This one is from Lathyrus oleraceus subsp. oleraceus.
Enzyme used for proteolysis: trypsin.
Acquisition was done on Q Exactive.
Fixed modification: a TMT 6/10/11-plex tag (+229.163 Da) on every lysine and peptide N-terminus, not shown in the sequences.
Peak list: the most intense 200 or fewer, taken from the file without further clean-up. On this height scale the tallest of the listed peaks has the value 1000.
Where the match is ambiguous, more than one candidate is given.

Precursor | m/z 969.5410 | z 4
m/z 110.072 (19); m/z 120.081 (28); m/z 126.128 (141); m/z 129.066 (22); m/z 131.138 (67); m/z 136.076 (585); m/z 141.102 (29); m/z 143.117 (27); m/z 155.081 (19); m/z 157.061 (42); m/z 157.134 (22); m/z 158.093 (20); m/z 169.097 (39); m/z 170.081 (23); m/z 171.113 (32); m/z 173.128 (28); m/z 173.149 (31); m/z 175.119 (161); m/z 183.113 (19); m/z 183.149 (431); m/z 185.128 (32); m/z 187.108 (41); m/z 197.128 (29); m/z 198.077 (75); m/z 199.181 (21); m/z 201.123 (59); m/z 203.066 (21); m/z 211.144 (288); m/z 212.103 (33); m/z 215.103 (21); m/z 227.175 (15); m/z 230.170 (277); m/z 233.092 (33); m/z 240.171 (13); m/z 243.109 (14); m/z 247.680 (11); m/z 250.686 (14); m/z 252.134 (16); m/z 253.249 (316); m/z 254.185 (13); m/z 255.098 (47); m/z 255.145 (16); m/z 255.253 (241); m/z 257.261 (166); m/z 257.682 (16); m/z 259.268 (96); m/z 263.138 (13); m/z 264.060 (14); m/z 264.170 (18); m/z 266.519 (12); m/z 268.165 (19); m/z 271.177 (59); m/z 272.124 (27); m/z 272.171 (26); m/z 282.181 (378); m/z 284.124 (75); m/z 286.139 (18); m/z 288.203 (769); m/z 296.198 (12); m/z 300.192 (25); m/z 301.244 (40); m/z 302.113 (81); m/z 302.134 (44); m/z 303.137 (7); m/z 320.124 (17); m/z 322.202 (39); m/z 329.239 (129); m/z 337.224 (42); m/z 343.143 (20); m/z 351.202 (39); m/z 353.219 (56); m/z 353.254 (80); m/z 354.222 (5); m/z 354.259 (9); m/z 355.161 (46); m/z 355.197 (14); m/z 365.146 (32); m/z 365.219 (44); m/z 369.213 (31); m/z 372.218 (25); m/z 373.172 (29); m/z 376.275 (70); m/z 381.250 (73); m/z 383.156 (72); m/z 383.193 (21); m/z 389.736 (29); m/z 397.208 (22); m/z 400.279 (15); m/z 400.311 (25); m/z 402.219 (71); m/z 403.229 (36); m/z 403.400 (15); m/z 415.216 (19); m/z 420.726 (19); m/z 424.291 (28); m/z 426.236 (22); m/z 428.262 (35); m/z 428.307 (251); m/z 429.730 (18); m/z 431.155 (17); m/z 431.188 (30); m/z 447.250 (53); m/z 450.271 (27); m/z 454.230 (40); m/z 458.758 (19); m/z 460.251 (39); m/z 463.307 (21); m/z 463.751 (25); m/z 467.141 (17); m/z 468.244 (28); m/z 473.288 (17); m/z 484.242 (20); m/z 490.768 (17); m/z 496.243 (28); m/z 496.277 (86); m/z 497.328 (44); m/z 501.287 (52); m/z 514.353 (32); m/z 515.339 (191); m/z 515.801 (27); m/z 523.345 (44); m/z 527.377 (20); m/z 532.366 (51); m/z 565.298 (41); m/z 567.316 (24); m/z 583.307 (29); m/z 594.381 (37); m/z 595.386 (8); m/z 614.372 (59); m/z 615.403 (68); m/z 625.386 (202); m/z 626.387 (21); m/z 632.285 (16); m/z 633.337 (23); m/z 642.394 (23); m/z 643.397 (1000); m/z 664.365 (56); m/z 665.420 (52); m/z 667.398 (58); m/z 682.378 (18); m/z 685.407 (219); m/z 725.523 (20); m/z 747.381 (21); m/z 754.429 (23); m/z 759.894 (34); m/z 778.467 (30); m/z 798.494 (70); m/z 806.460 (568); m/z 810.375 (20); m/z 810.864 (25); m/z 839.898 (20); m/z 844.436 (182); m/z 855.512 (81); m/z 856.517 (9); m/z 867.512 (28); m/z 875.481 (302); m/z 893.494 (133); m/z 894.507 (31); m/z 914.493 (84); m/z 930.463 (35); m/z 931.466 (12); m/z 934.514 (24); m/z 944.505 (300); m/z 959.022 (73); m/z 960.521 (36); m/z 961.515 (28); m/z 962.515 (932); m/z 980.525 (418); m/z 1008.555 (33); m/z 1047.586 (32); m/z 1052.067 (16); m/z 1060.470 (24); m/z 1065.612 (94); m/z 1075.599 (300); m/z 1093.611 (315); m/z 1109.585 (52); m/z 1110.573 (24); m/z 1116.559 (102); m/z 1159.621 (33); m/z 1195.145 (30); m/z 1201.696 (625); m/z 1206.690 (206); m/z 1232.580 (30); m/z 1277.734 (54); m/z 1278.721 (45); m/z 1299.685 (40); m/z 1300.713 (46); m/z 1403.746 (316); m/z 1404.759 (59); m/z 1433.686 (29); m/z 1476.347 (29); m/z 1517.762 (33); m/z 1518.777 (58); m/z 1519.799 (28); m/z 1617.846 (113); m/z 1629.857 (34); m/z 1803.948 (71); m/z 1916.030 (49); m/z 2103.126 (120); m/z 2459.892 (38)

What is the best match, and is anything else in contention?
VVSQYSSLLAPIAVDSVLSVVDSDKPNMVDLR (very high)

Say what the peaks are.
* 126.128 = tag reporter
* 131.138 = tag reporter
* 136.076 = immonium Y
* 141.102 = internal-AP-CO
* 143.117 = internal-AV-CO
* 157.134 = internal-LA-CO
* 158.093 = y1-NH3
* 169.097 = internal-AP
* 171.113 = internal-AV
* 173.128 = internal-SL-CO
* 175.119 = y1
* 183.113 = internal-SL-H2O
* 183.149 = internal-PI-CO
* 185.128 = internal-LA
* 187.108 = internal-VS
* 199.181 = internal-LL-CO
* 201.123 = internal-SL
* 203.066 = internal-DS
* 211.144 = internal-PI
* 212.103 = internal-PN
* 215.103 = internal-VD
* 227.175 = internal-LL
* 230.170 = whole tag
* 271.177 = y2-NH3
* 282.181 = internal-LAP
* 284.124 = internal-VDS-H2O
* 286.139 = internal-AVD
* 288.203 = y2
* 300.192 = internal-SVL
* 301.244 = a1
* 302.134 = internal-VDS
* 303.137 = internal-VDS 13C
* 329.239 = b1
* 343.143 = internal-PNM
* 353.219 = internal-APIA
* 354.222 = internal-APIA 13C
* 373.172 = internal-AVDS
* 381.250 = internal-PIAV
* 400.311 = a2
* 403.229 = y3
* 415.216 = internal-DSVL
* 428.307 = b2
* 496.277 = internal-PIAVD
* 497.328 = b3-H2O
* 515.339 = b3
* 583.307 = internal-PIAVDS
* 615.403 = a4
* 625.386 = b4-H2O
* 626.387 = b4-H2O 13C
* 633.337 = y5
* 643.397 = b4
* 747.381 = y6
* 759.894 = y11^2
* 778.467 = a5
* 806.460 = b5
* 844.436 = y7
* 875.481 = b6-H2O
* 893.494 = b6
* 959.022 = y15^2
* 962.515 = b7-H2O
* 980.525 = b7
* 1008.555 = y16^2
* 1052.067 = y17^2
* 1065.612 = a8
* 1075.599 = b8-H2O
* 1093.611 = b8
* 1109.585 = y18^2
* 1201.696 = y8
* 1206.690 = b9
* 1277.734 = b10
* 1403.746 = y10
* 1404.759 = y10 13C
* 1518.777 = y11
* 1617.846 = y12
* 1803.948 = y14
* 2103.126 = y17